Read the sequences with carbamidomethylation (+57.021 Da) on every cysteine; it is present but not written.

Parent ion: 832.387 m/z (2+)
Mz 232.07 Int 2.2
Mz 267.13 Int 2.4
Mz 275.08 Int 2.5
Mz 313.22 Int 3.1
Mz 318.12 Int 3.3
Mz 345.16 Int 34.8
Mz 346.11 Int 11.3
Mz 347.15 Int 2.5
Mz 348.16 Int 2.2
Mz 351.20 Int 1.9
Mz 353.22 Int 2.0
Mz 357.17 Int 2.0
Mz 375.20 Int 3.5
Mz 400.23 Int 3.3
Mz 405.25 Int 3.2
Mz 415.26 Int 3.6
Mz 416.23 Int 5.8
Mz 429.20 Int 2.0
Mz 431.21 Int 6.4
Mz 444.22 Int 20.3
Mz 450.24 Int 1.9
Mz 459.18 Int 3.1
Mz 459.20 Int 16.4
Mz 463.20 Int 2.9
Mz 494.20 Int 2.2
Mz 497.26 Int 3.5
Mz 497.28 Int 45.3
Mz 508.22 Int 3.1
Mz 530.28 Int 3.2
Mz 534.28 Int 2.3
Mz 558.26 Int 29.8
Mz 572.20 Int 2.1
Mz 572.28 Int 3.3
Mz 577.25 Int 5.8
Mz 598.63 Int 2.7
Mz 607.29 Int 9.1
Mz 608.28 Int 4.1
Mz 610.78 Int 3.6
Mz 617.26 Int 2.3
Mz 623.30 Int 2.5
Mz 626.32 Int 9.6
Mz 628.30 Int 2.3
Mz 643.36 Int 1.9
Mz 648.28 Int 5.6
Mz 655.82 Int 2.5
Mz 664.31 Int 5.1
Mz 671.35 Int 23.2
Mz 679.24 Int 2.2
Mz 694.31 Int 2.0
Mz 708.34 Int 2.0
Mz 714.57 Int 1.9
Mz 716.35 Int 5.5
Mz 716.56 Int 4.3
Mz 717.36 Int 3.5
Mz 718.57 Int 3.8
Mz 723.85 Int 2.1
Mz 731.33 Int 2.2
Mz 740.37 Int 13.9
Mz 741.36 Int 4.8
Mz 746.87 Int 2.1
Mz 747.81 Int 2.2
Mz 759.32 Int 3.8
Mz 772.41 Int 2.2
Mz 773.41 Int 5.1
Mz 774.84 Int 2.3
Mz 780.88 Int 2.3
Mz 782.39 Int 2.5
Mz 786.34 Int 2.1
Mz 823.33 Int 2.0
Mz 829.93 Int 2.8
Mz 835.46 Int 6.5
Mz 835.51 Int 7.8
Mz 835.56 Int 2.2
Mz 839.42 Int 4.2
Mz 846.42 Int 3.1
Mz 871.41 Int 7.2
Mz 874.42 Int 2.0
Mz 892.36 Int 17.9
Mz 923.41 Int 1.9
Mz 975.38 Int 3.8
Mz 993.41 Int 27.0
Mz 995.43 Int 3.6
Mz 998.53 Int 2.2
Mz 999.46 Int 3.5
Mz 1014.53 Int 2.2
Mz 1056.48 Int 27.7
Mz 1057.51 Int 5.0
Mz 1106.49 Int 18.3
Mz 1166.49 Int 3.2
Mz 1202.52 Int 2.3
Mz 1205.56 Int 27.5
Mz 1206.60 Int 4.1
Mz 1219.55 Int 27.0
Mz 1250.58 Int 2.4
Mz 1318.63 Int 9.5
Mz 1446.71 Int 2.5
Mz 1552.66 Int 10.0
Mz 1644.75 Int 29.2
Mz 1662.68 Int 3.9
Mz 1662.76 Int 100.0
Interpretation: GCGAIVLTDEASDAER, firm, 98%
Modified residues: only the fixed ones
Calculated mass: 1662.7519 Da
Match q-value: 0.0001
From protein: Glutamate synthase [NADPH] large chain (gltB, A0A0H3CDU5)
Residues: 629-644
Taxon: Caulobacter vibrioides
Observed mass: 1662.759 Da
Labelled peaks:
275.08,b3
346.11,b4
375.20,y3
431.21,a5
459.20,b5
558.26,b6
577.25,y5
643.36,a7
648.28,y6
671.35,b7
723.85,y14 2+
759.32,y7-H2O
772.41,b8
892.36,y8
975.38,y9-H2O
993.41,y9
1106.49,y10
1205.56,y11
1318.63,y12
1446.71,y14

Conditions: The sample was taken from Caulobacter vibrioides NA1000. The sample: strain: NA1000; medium: PYE. Protein cleavage by trypsin. Mass spectrometer: timsTOF Pro.